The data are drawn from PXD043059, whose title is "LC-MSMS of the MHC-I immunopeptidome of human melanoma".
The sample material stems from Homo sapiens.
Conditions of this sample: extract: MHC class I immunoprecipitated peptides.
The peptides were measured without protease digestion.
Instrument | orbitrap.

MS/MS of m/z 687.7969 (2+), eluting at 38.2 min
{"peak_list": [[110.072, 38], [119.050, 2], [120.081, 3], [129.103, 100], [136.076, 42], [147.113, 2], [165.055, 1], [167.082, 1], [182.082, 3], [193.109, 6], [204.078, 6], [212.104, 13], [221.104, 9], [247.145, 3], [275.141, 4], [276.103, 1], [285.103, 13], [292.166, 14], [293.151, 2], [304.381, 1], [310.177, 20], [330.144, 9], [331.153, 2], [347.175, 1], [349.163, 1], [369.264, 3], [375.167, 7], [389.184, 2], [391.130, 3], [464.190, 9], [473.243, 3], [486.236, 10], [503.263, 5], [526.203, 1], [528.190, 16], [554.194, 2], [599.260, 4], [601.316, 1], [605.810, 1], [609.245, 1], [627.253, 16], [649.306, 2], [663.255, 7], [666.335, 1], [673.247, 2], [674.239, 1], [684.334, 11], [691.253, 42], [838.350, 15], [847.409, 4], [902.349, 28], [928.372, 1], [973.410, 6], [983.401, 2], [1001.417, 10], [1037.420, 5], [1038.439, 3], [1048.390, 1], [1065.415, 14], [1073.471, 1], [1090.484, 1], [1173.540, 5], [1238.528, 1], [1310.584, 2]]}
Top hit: HM[Oxidation]QDYPNYKY (prob. 0.99)
PTMs: oxidation on M2; Calculated mass: 1373.5710 Da; Mass error: +6.0 ppm; Explained intensity: 65%; Backbone bonds with an ion: 6 of 9; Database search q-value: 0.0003; Protein match: Transcription factor SOX-7 (SOX7, Q9BT81); Residues the ladder does not order: H1-M2, Q3-D4, P6-N7
What each peak is:
* 182.082 = y1
* 310.177 = y2
* 473.243 = y3
* 684.334 = y5
* 847.409 = y6
* 1090.484 = y8
* 285.103 = b2
* 528.190 = b4
* 691.253 = b5
* 902.349 = b7
* 1065.415 = b8
* 292.166 = y2-H2O
* 293.151 = y2-NH3
* 1073.471 = y8-NH3
* 221.104 = b2-CH4SO
* 349.163 = b3-CH4SO
* 464.190 = b4-CH4SO
* 627.253 = b5-CH4SO
* 673.247 = b5-H2O
* 838.350 = b7-CH4SO
* 1001.417 = b8-CH4SO
* 1048.390 = b8-NH3
* 663.255 = a5
* 1037.420 = a8
* 212.104 = internal PN
* 276.103 = internal M[Oxidation]Q
* 375.167 = internal YPN
* 391.130 = internal M[Oxidation]QD
* 503.263 = internal PNYK
* 554.194 = internal M[Oxidation]QDY
* 110.072 = imm H
* 136.076 = imm Y